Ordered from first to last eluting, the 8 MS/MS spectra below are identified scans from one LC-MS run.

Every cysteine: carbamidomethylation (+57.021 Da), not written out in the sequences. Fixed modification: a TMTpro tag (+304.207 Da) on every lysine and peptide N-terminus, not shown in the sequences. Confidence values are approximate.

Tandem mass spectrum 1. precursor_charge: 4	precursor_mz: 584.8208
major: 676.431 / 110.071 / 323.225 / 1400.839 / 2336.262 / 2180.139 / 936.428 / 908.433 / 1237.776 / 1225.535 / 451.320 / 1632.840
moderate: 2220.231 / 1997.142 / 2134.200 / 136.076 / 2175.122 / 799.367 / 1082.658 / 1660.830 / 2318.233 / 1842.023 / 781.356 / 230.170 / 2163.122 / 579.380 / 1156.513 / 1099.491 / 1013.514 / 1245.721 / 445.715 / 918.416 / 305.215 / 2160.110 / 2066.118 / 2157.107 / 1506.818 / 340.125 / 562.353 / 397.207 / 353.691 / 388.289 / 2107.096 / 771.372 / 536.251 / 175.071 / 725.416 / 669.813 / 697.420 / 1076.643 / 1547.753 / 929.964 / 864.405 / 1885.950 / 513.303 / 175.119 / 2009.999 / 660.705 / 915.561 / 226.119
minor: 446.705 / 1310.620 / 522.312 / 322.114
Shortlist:
- DSHTRTTHYGSLPQK	0.90
Intensity explained: 32%
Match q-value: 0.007
Precursor neutral mass: 2335.254 Da
What each peak is: 110.071 [Imm-H]; 136.076 [Imm-Y]; 305.215 [whole tag]; 451.320 [y1]; 562.353 [y2-NH3]; 579.380 [y2]; 676.431 [y3]; 915.561 [y6-H2O]; 1547.753 [b11]; 1632.840 [a12]; 1660.830 [b12]; 1885.950 [b14]; 2336.262 [precursor]

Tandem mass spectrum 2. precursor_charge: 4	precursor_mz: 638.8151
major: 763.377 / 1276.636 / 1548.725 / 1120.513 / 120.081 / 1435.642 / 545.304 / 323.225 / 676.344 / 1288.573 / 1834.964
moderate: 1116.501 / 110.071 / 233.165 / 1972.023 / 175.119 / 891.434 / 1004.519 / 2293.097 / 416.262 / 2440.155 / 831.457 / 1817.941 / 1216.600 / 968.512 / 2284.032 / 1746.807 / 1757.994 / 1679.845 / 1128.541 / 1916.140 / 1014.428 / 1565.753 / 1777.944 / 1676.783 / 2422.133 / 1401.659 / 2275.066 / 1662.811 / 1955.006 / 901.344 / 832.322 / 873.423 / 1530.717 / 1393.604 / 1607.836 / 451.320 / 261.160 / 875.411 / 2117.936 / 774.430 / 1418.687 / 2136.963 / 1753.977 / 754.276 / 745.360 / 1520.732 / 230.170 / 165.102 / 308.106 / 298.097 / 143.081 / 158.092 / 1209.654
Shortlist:
- IFCCHGGLSPDLQSMEQIR	0.90
Intensity explained: 39%
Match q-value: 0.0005
Precursor neutral mass: 2551.231 Da
What each peak is: 110.071 [Imm-H]; 120.081 [Imm-F]; 158.092 [y1-NH3]; 175.119 [y1]; 416.262 [y3]; 545.304 [y4]; 676.344 [y5]; 745.360 [y6-H2O]; 763.377 [y6]; 873.423 [y7-H2O]; 891.434 [y7]; 1004.519 [y8]; 1216.600 [y10]; 1520.732 [a11]; 1530.717 [b11-H2O]; 1548.725 [b11]; 2117.936 [y18-NH3]

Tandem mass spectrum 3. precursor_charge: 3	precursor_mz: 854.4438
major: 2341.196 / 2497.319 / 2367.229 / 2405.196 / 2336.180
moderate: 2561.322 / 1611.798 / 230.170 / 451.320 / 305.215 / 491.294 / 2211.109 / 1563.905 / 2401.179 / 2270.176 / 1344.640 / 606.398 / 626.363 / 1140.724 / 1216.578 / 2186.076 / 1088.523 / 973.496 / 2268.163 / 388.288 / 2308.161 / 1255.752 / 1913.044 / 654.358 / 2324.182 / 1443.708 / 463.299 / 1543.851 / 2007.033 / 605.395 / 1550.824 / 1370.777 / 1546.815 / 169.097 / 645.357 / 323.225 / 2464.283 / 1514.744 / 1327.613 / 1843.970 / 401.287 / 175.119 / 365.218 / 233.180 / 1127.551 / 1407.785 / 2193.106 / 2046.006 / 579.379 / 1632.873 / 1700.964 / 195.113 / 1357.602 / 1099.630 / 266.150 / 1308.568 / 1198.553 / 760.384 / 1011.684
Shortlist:
- WYM(ox)QFDDDEKQK	0.90
Intensity explained: 22%
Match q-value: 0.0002
Precursor neutral mass: 2560.310 Da
What each peak is: 305.215 [whole tag]; 451.320 [y1]; 463.299 [a1]; 491.294 [b1]; 579.379 [y2]; 626.363 [a2]; 654.358 [b2]; 1011.684 [y3]; 1127.551 [b6-CH4SO]; 1140.724 [y4]; 1255.752 [y5]; 1357.602 [b8-CH4SO]; 1370.777 [y6]; 1632.873 [y8]; 1843.970 [y10-CH4SO]; 2007.033 [y11-CH4SO]; 2561.322 [precursor]

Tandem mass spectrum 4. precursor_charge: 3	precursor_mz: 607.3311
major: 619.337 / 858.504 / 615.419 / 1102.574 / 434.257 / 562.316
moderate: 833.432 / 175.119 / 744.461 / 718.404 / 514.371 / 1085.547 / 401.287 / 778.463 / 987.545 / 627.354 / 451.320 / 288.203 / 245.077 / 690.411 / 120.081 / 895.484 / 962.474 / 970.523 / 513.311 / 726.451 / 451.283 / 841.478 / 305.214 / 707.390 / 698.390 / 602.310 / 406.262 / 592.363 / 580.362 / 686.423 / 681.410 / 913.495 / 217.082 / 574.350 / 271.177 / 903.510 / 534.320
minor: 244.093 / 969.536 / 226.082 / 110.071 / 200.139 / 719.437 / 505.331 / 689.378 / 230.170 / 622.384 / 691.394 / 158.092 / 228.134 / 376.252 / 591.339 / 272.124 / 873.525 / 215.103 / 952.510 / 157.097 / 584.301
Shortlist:
- EQGVDENETLLLR	0.99
Intensity explained: 76%
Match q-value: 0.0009
Precursor neutral mass: 1818.971 Da
What each peak is: 157.097 [GV internal]; 158.092 [y1-NH3]; 175.119 [y1]; 215.103 [VD internal]; 217.082 [DE-CO internal]; 226.082 [EN-H2O internal]; 244.093 [EN internal]; 245.077 [DE internal]; 271.177 [y2-NH3]; 272.124 [GVD internal]; 288.203 [y2]; 305.214 [whole tag]; 401.287 [y3]; 406.262 [a1]; 434.257 [b1]; 514.371 [y4]; 534.320 [a2]; 562.316 [b2]; 591.339 [a3]; 602.310 [b3-NH3]; 615.419 [y5]; 619.337 [b3]; 690.411 [a4]; 718.404 [b4]; 726.451 [y6-H2O]; 744.461 [y6]; 833.432 [b5]; 841.478 [y7-NH3]; 858.504 [y7]; 962.474 [b6]; 969.536 [y8-H2O]; 970.523 [y8-NH3]; 987.545 [y8]; 1085.547 [y9-NH3]; 1102.574 [y9]

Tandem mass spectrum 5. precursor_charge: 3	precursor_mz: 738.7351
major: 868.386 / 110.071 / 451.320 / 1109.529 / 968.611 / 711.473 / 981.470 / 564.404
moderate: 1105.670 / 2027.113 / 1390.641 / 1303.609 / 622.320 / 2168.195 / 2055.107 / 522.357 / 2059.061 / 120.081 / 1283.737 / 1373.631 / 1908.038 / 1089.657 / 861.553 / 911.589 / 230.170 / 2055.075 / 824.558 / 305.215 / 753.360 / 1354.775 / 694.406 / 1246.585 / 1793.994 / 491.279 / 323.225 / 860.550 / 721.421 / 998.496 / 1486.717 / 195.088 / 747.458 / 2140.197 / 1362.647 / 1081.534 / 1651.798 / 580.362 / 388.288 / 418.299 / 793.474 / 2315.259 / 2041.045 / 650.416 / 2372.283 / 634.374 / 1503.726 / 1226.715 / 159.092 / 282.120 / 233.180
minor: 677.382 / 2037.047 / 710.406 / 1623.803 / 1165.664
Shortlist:
- GEMMDLQHGSLFLK	0.99
Intensity explained: 60%
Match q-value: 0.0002
Precursor neutral mass: 2213.183 Da
What each peak is: 110.071 [Imm-H]; 120.081 [Imm-F]; 195.088 [HG internal]; 282.120 [HGS internal]; 305.215 [whole tag]; 451.320 [y1]; 491.279 [b2]; 564.404 [y2]; 622.320 [b3]; 711.473 [y3]; 753.360 [b4]; 824.558 [y4]; 868.386 [b5]; 911.589 [y5]; 968.611 [y6]; 981.470 [b6]; 1081.534 [a7]; 1105.670 [y7]; 1109.529 [b7]; 1246.585 [b8]; 1303.609 [b9]; 1362.647 [a10]; 1390.641 [b10]; 1503.726 [b11]
Likely also present: ISEILLDHGAPIQAK [z=3] - 522.357 [y2]; 634.374 [b3]; 650.416 [y3]; 747.458 [b4]; 860.550 [y5]

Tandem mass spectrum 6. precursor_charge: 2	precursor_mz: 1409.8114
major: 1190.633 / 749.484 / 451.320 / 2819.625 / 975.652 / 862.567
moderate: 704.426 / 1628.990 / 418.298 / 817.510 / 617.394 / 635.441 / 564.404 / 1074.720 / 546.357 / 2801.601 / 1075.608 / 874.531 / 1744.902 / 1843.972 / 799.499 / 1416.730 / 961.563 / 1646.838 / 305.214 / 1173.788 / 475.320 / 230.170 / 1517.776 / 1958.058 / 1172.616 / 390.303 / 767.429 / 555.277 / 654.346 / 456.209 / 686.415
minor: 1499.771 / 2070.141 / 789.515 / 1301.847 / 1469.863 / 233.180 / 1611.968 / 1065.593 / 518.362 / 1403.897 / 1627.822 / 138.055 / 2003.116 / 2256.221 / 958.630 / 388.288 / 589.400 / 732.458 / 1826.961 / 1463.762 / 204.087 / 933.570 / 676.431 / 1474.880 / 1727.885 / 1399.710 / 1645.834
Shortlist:
- LGAASLGSNDPETQVVLINAIK	0.99
Intensity explained: 85%
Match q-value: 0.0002
Precursor neutral mass: 2817.608 Da
What each peak is: 305.214 [whole tag]; 390.303 [a1]; 418.298 [b1]; 451.320 [y1]; 456.209 [PETQ internal]; 475.320 [b2]; 518.362 [a3]; 546.357 [b3]; 555.277 [PETQV internal]; 564.404 [y2]; 589.400 [a4]; 617.394 [b4]; 635.441 [y3]; 654.346 [PETQVV internal]; 676.431 [a5]; 686.415 [b5-H2O]; 704.426 [b5]; 732.458 [y4-NH3]; 749.484 [y4]; 789.515 [a6]; 799.499 [b6-H2O]; 817.510 [b6]; 862.567 [y5]; 874.531 [b7]; 933.570 [a8]; 958.630 [y6-NH3]; 961.563 [b8]; 975.652 [y6]; 1074.720 [y7]; 1075.608 [b9]; 1172.616 [b10-H2O]; 1173.788 [y8]; 1190.633 [b10]; 1301.847 [y9]; 1399.710 [b12-NH3]; 1416.730 [b12]; 1499.771 [b13-H2O]; 1517.776 [b13]; 1611.968 [y12-NH3]; 1627.822 [b14-H2O]; 1628.990 [y12]; 1645.834 [b14]; 1727.885 [b15-NH3]; 1744.902 [b15]; 1826.961 [b16-NH3]; 1843.972 [b16]; 2070.141 [b18]; 2256.221 [y19-NH3]

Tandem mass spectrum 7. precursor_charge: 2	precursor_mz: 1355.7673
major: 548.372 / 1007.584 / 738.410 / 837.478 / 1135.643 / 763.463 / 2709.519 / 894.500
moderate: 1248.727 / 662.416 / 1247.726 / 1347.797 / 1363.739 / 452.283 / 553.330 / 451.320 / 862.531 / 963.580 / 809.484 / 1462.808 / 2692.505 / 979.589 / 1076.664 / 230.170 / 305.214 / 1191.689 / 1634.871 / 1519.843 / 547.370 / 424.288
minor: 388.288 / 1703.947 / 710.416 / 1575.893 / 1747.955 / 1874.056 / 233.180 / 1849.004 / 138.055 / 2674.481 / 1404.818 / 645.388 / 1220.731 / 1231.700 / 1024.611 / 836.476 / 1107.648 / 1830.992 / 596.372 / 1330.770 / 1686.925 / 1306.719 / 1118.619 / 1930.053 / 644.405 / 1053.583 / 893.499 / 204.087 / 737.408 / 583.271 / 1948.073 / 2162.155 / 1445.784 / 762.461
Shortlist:
- FTANVGIQIVGDDLTVTNPK	0.99
Intensity explained: 85%
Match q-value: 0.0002
Precursor neutral mass: 2709.520 Da
What each peak is: 305.214 [whole tag]; 424.288 [a1]; 451.320 [y1]; 452.283 [b1]; 548.372 [y2]; 553.330 [b2]; 596.372 [a3]; 644.405 [y3-H2O]; 645.388 [y3-NH3]; 662.416 [y3]; 710.416 [a4]; 738.410 [b4]; 763.463 [y4]; 809.484 [a5]; 837.478 [b5]; 862.531 [y5]; 894.500 [b6]; 963.580 [y6]; 979.589 [a7]; 1007.584 [b7]; 1076.664 [y7]; 1107.648 [a8]; 1118.619 [b8-NH3]; 1135.643 [b8]; 1191.689 [y8]; 1220.731 [a9]; 1231.700 [b9-NH3]; 1248.727 [b9]; 1306.719 [y9]; 1330.770 [b10-NH3]; 1347.797 [b10]; 1363.739 [y10]; 1404.818 [b11]; 1445.784 [y11-NH3]; 1462.808 [y11]; 1519.843 [b12]; 1575.893 [y12]; 1634.871 [b13]; 1686.925 [y13-NH3]; 1703.947 [y13]; 1747.955 [b14]; 1830.992 [b15-H2O]; 1849.004 [b15]; 1874.056 [y15]; 1930.053 [b16-H2O]; 1948.073 [b16]

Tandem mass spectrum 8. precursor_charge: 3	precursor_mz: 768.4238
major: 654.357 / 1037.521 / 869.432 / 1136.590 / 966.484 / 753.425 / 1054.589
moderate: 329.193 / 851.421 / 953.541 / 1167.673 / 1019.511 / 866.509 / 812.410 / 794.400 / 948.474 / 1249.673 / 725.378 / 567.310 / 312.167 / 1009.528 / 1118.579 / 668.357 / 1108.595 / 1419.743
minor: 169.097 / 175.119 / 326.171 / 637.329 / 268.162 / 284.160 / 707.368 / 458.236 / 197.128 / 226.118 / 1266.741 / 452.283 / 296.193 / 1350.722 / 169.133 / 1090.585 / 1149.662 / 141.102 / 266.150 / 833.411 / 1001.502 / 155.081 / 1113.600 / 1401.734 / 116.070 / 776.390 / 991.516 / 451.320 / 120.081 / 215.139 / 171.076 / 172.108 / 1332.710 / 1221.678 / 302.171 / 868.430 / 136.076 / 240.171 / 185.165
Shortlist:
- FDTGSGPAVLTSLVPVEPGR	0.99
Intensity explained: 95%
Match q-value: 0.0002
Precursor neutral mass: 2302.250 Da
What each peak is: 120.081 [Imm-F]; 141.102 [PA-CO internal]; 155.081 [GP internal]; 169.097 [PA internal]; 169.133 [VP-CO internal]; 175.119 [y1]; 197.128 [VP internal]; 215.139 [LT internal]; 226.118 [GPA internal]; 284.160 [LTS-H2O internal]; 302.171 [LTS internal]; 312.167 [y3-NH3]; 326.171 [PVE internal]; 329.193 [y3]; 452.283 [b1]; 458.236 [y4]; 567.310 [b2]; 637.329 [y6-NH3]; 654.357 [y6]; 668.357 [b3]; 707.368 [b4-H2O]; 725.378 [b4]; 753.425 [y7]; 794.400 [b5-H2O]; 812.410 [b5]; 851.421 [b6-H2O]; 866.509 [y8]; 869.432 [b6]; 948.474 [b7-H2O]; 953.541 [y9]; 966.484 [b7]; 1009.528 [a8]; 1019.511 [b8-H2O]; 1037.521 [b8]; 1054.589 [y10]; 1108.595 [a9]; 1118.579 [b9-H2O]; 1136.590 [b9]; 1149.662 [y11-H2O]; 1167.673 [y11]; 1221.678 [a10]; 1249.673 [b10]; 1266.741 [y12]; 1332.710 [b11-H2O]; 1350.722 [b11]; 1419.743 [b12-H2O]

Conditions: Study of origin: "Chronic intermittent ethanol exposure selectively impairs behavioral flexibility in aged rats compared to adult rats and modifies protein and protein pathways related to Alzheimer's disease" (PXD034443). Biological source: Rattus norvegicus. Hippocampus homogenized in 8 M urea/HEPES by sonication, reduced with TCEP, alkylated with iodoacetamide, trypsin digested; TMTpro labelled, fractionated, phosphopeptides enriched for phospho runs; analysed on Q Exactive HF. Sample details: material: hippocampus; time: young adult (8 weeks old at start); tmt mix: ethanol gavage and water gavage rats; fraction: 8. The proteins had been digested by trypsin. MS used: Q Exactive HF.